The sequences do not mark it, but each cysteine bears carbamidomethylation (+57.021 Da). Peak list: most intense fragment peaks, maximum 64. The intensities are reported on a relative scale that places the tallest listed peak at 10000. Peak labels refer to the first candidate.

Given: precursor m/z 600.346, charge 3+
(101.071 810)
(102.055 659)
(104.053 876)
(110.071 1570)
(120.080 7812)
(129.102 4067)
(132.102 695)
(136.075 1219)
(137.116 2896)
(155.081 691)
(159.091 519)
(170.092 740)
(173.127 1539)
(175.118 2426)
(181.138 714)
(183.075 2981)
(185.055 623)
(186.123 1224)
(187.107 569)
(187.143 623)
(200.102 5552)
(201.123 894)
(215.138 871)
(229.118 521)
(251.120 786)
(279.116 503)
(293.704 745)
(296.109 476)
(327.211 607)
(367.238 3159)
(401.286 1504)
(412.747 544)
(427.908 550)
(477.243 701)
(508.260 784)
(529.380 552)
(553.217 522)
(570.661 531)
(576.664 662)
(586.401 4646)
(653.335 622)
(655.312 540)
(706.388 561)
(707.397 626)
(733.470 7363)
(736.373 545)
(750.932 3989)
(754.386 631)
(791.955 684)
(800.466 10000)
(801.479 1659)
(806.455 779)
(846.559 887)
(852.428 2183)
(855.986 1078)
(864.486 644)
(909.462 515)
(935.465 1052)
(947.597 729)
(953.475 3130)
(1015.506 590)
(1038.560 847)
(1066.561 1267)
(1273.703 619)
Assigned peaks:
- Imm-Q, 101.07
- Imm-F, 120.08
- internal-PG, 155.08
- y1, 175.12
- b2-17, 183.08
- internal-GK, 186.12
- internal-TI-28, 187.14
- b2, 200.10
- internal-TI, 215.14
- y5^2, 293.70
- internal-VAR, 327.21
- y6^2, 367.24
- y3, 401.29
- b10^2, 477.24
- y4, 529.38
- y16^3, 576.66
- y5, 586.40
- y6, 733.47
- y14^2, 750.93
- y15-17^2, 791.96
- y15^2, 800.47
- y7, 846.56
- b9, 852.43
- y16-17^2, 855.99
- b10-18, 935.47
- y8, 947.60
- b10, 953.48
- a11, 1038.56
- b11, 1066.56
Candidate: AQVARPGGDTIFGKIIR 99%
Elemental formula: C80H135N25O22
Share of listed intensity explained: 69%
Taxon: Homo sapiens
Order not fixed by the main ion series: A4-D9

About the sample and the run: Derived from Homo sapiens. The study combines limited proteolysis with SILAC to find proteins whose conformation differs between the non-tumorigenic breast epithelial cell line MCF-10A and the breast cancer cell line MCF-7. Lysates from the two labelled cell lines were mixed and digested either with proteinase K then trypsin, or with trypsin alone. MCF-7 versus MCF-7 mixes served as a null control. The sample: material: cell lysate; method: SILAC, Q Exactive; silac pair: MCF-10A vs MCF-7. Digestion: trypsin. Fragment ions were generated by HCD.